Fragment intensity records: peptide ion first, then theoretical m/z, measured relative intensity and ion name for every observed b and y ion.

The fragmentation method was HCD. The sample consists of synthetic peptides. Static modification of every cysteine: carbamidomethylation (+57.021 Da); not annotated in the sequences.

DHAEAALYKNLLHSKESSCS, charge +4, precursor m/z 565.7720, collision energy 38
106.050|39 y(1)
253.093|100 b(2)
266.081|19 y(2)
324.130|27 b(3)
353.113|2 y(3)
440.145|1 y(4)
453.173|21 b(4)
461.190|3 y(8)²⁺
492.925|1 b(13)³⁺
500.248|1 b(9)²⁺
518.252|2 y(13)³⁺
521.935|2 b(14)³⁺
524.210|33 b(5)
557.270|8 b(10)²⁺
564.634|2 b(15)³⁺
595.247|56 b(6)
613.812|7 b(11)²⁺
636.659|3 b(17)³⁺
670.354|3 b(12)²⁺
695.343|3 y(12)²⁺
697.282|2 y(6)
708.331|24 b(7)
776.875|3 y(13)²⁺
784.314|8 y(7)
833.417|2 y(14)²⁺
871.394|9 b(8)
921.373|5 y(8)

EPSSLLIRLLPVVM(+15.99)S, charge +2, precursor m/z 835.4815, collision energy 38
106.050|1 y(1)
227.103|6 b(2)
253.085|100 y(2)
314.135|2 b(3)
352.154|48 y(3)
401.167|3 b(4)
448.764|2 b(8)²⁺
451.222|3 y(4)
505.306|3 b(9)²⁺
514.251|5 b(5)
548.275|41 y(5)
561.848|2 b(10)²⁺
627.335|6 b(6)
661.359|2 y(6)
740.419|2 b(7)
896.520|20 b(8)
930.544|5 y(8)
1009.604|18 b(9)
1043.628|7 y(9)
1122.688|33 b(10)
1156.712|7 y(10)
1219.741|2 b(11)
1269.796|2 y(11)
1318.809|15 b(12)
1356.828|2 y(12)
1417.878|8 b(13)
1443.860|2 y(13)

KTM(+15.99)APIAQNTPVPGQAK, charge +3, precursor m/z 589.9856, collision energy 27
147.113|2 y(1)
218.150|1 y(2)
230.150|1 b(2)
250.645|4 y(5)²⁺
273.141|1 b(5)²⁺
329.683|2 b(6)²⁺
346.208|1 y(3)
348.706|13 y(7)²⁺
365.202|9 b(7)²⁺
377.185|2 b(3)
399.229|4 y(8)²⁺
403.230|2 y(4)
429.231|6 b(8)²⁺
448.222|7 b(4)
456.251|1 y(9)²⁺
486.253|10 b(9)²⁺
500.283|62 y(5)
520.280|1 y(10)²⁺
536.776|37 b(10)²⁺
545.275|3 b(5)
585.303|1 b(11)²⁺
599.351|5 y(6)
612.341|1 y(12)²⁺
658.359|27 b(6)
660.867|1 y(13)²⁺
696.404|100 y(7)
729.396|22 b(7)
797.452|9 y(8)
811.422|1 b(16)²⁺
857.455|18 b(8)
911.495|9 y(9)
971.498|10 b(9)
1039.553|1 y(10)
1072.546|6 b(10)
1268.667|2 b(12)
1391.764|1 y(14)

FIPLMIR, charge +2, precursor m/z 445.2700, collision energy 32
175.119|9 y(1)
261.160|5 b(2)
266.667|1 y(4)²⁺
288.203|4 y(2)
315.194|37 y(5)²⁺
358.213|1 b(3)
419.243|32 y(3)
532.328|30 y(4)
629.380|100 y(5)
742.464|1 y(6)

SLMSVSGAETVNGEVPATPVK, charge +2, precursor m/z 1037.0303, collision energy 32
147.113|7 y(1)
201.123|27 b(2)
246.181|3 y(2)
332.164|10 b(3)
343.234|49 y(3)
419.196|10 b(4)
444.282|13 y(4)
515.319|2 y(5)
518.264|2 b(5)
605.296|2 b(6)
612.372|100 y(6)
711.440|12 y(7)
733.355|2 b(8)
862.398|1 b(9)
897.504|9 y(9)
963.445|1 b(10)
1011.547|15 y(10)
1062.514|1 b(11)
1110.615|6 y(11)
1176.557|1 b(12)
1211.663|9 y(12)
1233.578|1 b(13)
1340.706|8 y(13)
1362.621|1 b(14)
1411.743|4 y(14)
1461.689|1 b(15)
1468.764|9 y(15)
1555.796|14 y(16)
1654.865|1 y(17)
1741.897|1 y(18)

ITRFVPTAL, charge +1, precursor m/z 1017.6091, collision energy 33
371.240|21 b(3)
401.239|58 y(4)
518.309|12 b(4)
617.377|27 b(5)
803.477|8 y(7)
886.515|11 b(8)
904.525|100 y(8)

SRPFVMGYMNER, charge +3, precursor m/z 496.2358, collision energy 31
175.119|14 y(1)
244.140|6 b(2)
275.126|3 y(4)²⁺
294.169|4 b(5)²⁺
304.162|3 y(2)
356.658|5 y(5)²⁺
359.689|4 b(6)²⁺
388.200|5 b(7)²⁺
418.204|34 y(3)
450.689|2 y(7)²⁺
469.731|1 b(8)²⁺
488.262|47 b(4)
549.245|69 y(4)
587.330|98 b(5)
712.308|26 y(5)
718.370|14 b(6)
769.330|100 y(6)
775.392|30 b(7)
900.370|24 y(7)
938.455|8 b(8)

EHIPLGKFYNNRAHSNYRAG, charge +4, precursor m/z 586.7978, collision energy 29
147.076|3 y(2)
267.109|29 b(2)
380.193|20 b(3)
388.227|1 b(7)²⁺
523.915|5 y(13)³⁺
566.613|2 y(14)³⁺
585.620|8 y(15)³⁺
623.315|6 y(16)³⁺
630.303|7 y(11)²⁺
647.351|1 b(6)
655.666|100 y(17)³⁺
667.316|2 y(6)
693.361|24 y(18)³⁺
711.835|14 y(12)²⁺
775.446|1 b(7)
785.369|22 y(13)²⁺
849.416|3 y(14)²⁺
877.927|17 y(15)²⁺
934.469|5 y(16)²⁺

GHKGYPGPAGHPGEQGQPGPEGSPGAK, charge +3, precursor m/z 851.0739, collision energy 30
195.088|56 b(2)
323.183|7 b(3)
372.224|32 y(4)
380.204|11 b(4)
516.278|24 y(6)
543.267|46 b(5)
746.855|36 y(16)²⁺
828.387|25 b(17)²⁺
896.447|75 y(10)
1004.977|100 y(22)²⁺
1059.512|17 b(11)
1081.527|7 y(12)
1086.509|6 y(23)²⁺
1115.020|28 y(24)²⁺
1179.067|10 y(25)²⁺
1492.703|11 y(16)

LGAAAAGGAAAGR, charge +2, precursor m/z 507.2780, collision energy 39
171.113|58 b(2)
175.119|22 y(1)
232.140|6 y(2)
242.150|52 b(3)
303.178|6 y(3)
313.187|14 b(4)
374.215|9 y(4)
384.224|8 b(5)
386.707|5 y(10)²⁺
445.252|7 y(5)
502.273|16 y(6)
559.295|100 y(7)
630.332|100 y(8)
701.369|76 y(9)
772.406|28 y(10)
900.465|22 y(12)